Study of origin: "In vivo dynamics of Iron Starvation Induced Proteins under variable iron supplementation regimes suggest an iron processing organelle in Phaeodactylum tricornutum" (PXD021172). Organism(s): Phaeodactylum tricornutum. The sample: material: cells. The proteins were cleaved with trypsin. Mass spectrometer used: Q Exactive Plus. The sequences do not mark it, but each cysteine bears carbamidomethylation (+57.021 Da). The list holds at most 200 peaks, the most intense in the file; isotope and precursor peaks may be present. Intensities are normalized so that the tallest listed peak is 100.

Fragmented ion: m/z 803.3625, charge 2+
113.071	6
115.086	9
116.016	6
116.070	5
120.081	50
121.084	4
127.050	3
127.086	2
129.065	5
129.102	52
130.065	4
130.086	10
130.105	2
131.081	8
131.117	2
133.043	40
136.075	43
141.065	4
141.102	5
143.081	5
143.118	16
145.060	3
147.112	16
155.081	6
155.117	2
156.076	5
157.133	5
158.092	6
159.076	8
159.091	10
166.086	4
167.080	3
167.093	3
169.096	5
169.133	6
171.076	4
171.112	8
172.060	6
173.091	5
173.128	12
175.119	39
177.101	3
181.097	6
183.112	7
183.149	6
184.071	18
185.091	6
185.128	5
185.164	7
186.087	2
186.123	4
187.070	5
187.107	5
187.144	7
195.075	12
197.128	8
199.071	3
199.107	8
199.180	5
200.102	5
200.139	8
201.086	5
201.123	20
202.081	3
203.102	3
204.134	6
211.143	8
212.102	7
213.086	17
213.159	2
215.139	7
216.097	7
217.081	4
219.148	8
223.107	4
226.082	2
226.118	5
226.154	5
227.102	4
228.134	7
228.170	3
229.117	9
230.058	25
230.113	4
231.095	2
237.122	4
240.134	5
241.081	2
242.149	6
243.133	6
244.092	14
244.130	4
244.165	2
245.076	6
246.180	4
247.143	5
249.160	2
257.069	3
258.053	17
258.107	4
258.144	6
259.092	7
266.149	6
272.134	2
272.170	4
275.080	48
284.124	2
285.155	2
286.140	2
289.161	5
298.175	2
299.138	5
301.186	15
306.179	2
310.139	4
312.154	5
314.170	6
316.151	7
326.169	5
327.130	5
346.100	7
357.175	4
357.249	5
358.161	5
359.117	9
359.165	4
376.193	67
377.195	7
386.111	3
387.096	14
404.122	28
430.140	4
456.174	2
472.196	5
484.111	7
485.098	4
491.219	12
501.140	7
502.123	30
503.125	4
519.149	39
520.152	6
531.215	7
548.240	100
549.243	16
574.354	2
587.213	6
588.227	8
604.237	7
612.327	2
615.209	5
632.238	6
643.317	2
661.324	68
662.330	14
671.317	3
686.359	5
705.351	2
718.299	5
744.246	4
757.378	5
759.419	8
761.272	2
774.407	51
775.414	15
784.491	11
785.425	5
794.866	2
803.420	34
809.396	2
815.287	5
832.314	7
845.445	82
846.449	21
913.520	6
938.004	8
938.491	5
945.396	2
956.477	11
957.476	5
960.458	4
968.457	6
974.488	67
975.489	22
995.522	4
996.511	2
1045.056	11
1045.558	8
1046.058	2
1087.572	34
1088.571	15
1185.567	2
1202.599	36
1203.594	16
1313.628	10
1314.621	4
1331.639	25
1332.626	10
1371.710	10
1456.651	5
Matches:
1) CNEDLEALIGDSNR	0.99
Elemental formula: C63H104N20O27S; Theoretical neutral mass: 1604.7100 Da; Intensity explained: 58%; Bonds covered: 12 of 13; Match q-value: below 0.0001; From protein: Gamma-coat protein (PTTT1_LOCUS44945, A0A8J9T4H5)
Peaks accounted for: 133.043 is a1 | 143.118 is int IG-28 | 157.133 is int AL-28 | 158.092 is y1-17 | 171.112 is int IG | 173.091 is int EA-28 | 175.119 is y1 | 184.071 is int SN-18 | 185.128 is int AL | 201.086 is int EA | 201.123 is int DL-28 | 202.081 is int SN | 215.139 is int LE-28 | 216.097 is int NE-28 | 217.081 is int ED-28 | 226.082 is int NE-18 | 229.117 is int DL | 243.133 is int LE | 244.092 is int NE | 245.076 is int ED | 257.069 is b2-18 | 258.053 is b2-17 | 272.134 is y2-17 | 275.080 is b2 | 286.140 is int IGD | 289.161 is y2 | 314.170 is int LEA | 358.161 is int EDL | 359.117 is int NED | 376.193 is y3 | 377.195 is y3 isotope | 386.111 is b3-18 | 387.096 is b3-17 | 404.122 is b3 | 491.219 is y4 | 501.140 is b4-18 | 502.123 is b4-17 | 503.125 is b4-17 isotope | 519.149 is b4 | 520.152 is b4 isotope | 531.215 is y5-17 | 548.240 is y5 | 549.243 is y5 isotope | 604.237 is a5 | 615.209 is b5-17 | 632.238 is b5 | 643.317 is y6-18 | 661.324 is y6 | 662.330 is y6 isotope | 744.246 is b6-17 | 757.378 is y7-17 | 761.272 is b6 | 774.407 is y7 | 775.414 is y7 isotope | 815.287 is b7-17 | 832.314 is b7 | 845.445 is y8 | 846.449 is y8 isotope | 945.396 is b8 | 956.477 is y9-18 | 957.476 is y9-18 isotope | 974.488 is y9 | 975.489 is y9 isotope | 1087.572 is y10 | 1088.571 is y10 isotope | 1185.567 is y11-17 | 1202.599 is y11 | 1203.594 is y11 isotope | 1313.628 is y12-18 | 1314.621 is y12-18 isotope | 1331.639 is y12